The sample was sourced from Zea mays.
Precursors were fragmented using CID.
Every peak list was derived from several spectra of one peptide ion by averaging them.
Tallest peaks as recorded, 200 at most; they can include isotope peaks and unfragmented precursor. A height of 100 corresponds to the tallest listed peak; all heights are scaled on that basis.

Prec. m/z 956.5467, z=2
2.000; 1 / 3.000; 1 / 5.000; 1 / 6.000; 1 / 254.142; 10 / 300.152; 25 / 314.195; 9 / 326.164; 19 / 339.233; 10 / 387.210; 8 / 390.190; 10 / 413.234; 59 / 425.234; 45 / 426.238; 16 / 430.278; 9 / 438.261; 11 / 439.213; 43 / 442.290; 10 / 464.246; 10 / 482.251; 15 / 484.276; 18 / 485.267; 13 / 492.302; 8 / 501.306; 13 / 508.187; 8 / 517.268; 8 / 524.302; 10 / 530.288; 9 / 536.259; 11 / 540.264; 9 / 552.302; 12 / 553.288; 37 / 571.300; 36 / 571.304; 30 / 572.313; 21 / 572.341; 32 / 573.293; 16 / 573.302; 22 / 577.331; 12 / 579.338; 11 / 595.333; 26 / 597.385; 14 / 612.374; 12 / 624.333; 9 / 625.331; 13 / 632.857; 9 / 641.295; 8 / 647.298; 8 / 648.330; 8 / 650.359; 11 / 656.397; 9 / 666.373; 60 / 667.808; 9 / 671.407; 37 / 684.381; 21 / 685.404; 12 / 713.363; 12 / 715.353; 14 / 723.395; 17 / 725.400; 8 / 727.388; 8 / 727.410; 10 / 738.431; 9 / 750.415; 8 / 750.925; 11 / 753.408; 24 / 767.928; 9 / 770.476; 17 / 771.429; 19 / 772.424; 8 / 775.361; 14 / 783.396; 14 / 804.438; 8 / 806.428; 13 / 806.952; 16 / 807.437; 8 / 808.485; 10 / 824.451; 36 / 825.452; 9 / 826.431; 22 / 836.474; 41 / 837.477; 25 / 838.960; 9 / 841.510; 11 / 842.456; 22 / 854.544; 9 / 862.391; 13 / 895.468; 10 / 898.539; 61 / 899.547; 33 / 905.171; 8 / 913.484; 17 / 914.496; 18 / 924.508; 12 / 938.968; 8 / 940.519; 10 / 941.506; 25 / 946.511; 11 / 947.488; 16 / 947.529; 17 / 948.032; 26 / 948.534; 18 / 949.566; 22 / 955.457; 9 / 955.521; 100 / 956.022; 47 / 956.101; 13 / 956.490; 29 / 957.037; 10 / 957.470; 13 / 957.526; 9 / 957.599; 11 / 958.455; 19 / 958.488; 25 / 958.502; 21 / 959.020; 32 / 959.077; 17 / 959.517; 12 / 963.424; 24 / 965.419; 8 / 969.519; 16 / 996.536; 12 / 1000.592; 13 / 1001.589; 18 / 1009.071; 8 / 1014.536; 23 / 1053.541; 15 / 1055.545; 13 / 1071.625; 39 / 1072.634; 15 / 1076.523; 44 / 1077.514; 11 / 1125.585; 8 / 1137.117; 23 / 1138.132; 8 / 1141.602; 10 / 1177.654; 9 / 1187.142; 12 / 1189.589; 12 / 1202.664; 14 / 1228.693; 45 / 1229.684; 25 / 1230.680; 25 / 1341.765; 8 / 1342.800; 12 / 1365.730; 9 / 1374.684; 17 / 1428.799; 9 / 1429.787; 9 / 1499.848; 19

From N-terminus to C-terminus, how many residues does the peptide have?
It has 21 residues.

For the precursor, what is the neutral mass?
It is 1911.079 Da, since (m/z − 1.00728) × 2 gives that value.

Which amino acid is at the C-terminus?
Arginine, symbol R.

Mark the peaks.
y(4) (430.278) | y(5) +A (501.306) | y(6) +A (572.341) | y(7) +V (671.407) | y(8) +V (770.476) | y(9) +A (841.510) | y(10) +G (898.539) | y(14) (1228.693) | y(15) +L (1341.765) | y(16) +S (1428.799) | y(17) +A (1499.848) | y(17)++ (750.415) | y(18)++ +I (806.952) | b(3) +DLA (300.152) | b(4) +I (413.234) | b(5) +A (484.276) | b(6) +S (571.304) | b(7) +L (684.381) | b(8) +S (771.429) | b(9) +A (842.456) | b(10) +A (913.484) | b(11) +T (1014.536) | b(6)-H2O (553.288) | b(7)-H2O (666.373) | b(8)-H2O (753.408) | b(9)-H2O (824.451) | b(10)-H2O (895.468) | b(11)-H2O (996.536) | b(12)-H2O (1053.541) | a(7) (656.397) | precursor-H2O++ (947.529) | precursor-NH3++ (948.032) | b(6) M+1 (572.313) | y(17)++ M+1 (750.925) | b(8) M+1 (772.424) | b(9)-H2O M+1 (825.452) | y(10) M+1 (899.547) | b(10) M+1 (914.496) | precursor-NH3++ M+1 (948.534) | y(14) M+1 (1229.684) | y(14) M+2 (1230.680) | y(16) M+1 (1429.787)

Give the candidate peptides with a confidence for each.
DLAIASLSAATGAVVAAAALR (almost certain, 99%)

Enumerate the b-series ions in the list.
b3, b4, b5, b6, b7, b8, b9, b10 and b11.

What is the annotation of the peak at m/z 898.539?
Peak m/z 898.539 -> y(10): the last 10 residues (GAVVAAAALR), charge 1+.

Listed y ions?
y4, y5, y6, y7, y8, y9, y10, y14, y15, y16, y17 and y18.